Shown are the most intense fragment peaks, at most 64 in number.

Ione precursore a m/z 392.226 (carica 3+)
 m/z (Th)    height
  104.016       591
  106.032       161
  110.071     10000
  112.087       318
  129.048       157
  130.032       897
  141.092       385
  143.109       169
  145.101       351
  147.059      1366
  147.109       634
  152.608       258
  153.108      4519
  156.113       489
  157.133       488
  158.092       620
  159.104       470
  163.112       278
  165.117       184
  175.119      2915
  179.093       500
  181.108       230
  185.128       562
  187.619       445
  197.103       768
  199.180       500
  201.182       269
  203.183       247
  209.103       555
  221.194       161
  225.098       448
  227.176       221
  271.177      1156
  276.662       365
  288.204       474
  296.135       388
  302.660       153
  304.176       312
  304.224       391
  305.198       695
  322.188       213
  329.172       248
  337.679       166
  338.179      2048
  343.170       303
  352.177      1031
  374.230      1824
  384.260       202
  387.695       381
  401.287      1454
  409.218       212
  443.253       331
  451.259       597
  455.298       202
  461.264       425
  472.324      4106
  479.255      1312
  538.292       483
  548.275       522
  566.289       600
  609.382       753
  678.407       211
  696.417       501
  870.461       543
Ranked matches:
1. [iTRAQ8plex]-C[Propionamide]SHALIR | good
Molecular formula: C43[13C]7H87N16[15N]O13S
Calculated monoisotopic mass: 1173.6595 Da
Matched intensity: 63%
Cleavages seen: 6 of 6
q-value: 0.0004
Measured neutral mass: 1173.656 Da
Residues the ladder does not order: none
Explained peaks: 175.119 = y1+; 288.204 = y2+; 401.287 = y3+; 472.324 = y4+; 609.382 = y5+; 305.198 = y5++; 696.417 = y6+; 479.255 = b1+; 566.289 = b2+; 352.177 = b3++; 387.695 = b4++; 158.092 = y1-NH3+; 271.177 = y2-NH3+; 384.260 = y3-NH3+; 455.298 = y4-NH3+; 678.407 = y6-H2O+; 548.275 = b2-H2O+; 343.170 = b3-H2O++; 451.259 = a1+; 538.292 = a2+; 157.133 = internal-AL-CO; 181.108 = internal-HA-CO; 185.128 = internal-AL; 197.103 = internal-SH-CO; 199.180 = internal-LI-CO; 209.103 = internal-HA; 225.098 = internal-SH; 227.176 = internal-LI; 296.135 = internal-SHA; 322.188 = internal-HAL; 409.218 = internal-SHAL; 110.071 = immonium H; 112.087 = immonium R-NH3

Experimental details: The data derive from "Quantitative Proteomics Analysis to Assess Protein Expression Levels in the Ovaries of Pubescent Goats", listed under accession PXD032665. The sample analysed here came from Capra hircus. The sample: strain: Anhui white goat; material: ovary; itraq mix: prepubertal and pubertal ovaries. The protein sample was treated with trypsin for digestion. Acquisition instrument: Q Exactive HF.